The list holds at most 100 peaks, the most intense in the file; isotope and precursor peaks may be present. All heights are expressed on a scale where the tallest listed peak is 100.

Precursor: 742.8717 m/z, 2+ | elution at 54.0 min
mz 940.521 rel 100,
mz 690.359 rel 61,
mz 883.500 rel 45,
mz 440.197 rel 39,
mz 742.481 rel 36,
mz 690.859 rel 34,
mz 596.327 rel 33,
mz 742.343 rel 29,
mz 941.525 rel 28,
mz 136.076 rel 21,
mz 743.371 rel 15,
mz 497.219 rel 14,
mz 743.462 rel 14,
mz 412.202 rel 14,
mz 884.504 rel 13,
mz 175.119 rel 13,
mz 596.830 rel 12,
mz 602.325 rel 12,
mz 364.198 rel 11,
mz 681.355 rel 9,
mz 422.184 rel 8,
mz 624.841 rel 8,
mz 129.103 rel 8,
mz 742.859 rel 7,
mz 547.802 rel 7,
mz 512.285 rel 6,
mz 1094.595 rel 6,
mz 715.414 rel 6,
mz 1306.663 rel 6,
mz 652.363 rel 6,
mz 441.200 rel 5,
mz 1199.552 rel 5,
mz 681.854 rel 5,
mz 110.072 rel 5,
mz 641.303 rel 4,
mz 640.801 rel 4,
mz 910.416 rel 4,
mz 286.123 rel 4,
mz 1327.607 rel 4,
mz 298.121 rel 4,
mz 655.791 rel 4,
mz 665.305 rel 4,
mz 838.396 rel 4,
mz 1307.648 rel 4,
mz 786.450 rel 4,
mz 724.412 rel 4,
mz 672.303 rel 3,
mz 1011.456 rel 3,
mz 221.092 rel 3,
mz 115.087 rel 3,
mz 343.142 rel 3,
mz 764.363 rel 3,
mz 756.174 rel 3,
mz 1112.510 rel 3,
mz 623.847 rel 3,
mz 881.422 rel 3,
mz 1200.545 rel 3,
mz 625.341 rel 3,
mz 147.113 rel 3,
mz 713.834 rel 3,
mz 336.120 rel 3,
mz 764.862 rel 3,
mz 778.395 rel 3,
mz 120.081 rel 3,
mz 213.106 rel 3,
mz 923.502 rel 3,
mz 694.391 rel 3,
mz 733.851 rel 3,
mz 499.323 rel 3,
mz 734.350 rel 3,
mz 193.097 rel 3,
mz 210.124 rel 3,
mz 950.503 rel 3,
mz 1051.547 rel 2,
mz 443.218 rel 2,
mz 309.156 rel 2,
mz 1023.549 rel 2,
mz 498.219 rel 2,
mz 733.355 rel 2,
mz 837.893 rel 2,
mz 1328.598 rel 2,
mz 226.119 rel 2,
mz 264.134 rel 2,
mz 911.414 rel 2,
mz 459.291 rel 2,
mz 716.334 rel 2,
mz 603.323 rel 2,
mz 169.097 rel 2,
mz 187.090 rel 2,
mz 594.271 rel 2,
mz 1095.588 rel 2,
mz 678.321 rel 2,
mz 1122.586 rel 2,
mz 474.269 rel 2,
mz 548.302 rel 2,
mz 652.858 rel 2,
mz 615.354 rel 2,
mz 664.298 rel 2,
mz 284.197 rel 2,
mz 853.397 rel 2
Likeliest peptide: (cam)-MGPAMGPALGAGIER, probability 0.45; MGPAM(cam)GPALGAGIER, probability 0.20
The fragments leave the site open.
Measured neutral mass: 1483.729 Da
Peak labels for the first candidate: 940.521 y10; 883.500 y9; 941.525 y10 isotope; 884.504 y9 isotope; 175.119 y1; 602.325 y6; 715.414 y7; 286.123 int(MGP); 786.450 y8; 1011.456 b11; 343.142 b3; 923.502 y10-NH3; 226.119 int(GPA); 603.323 y6 isotope; 474.269 y4

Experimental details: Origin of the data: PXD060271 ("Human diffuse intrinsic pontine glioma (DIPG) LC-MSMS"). Taxon: Homo sapiens. The protein sample was treated with trypsin for digestion. These are HCD spectra acquired on Q Exactive HF.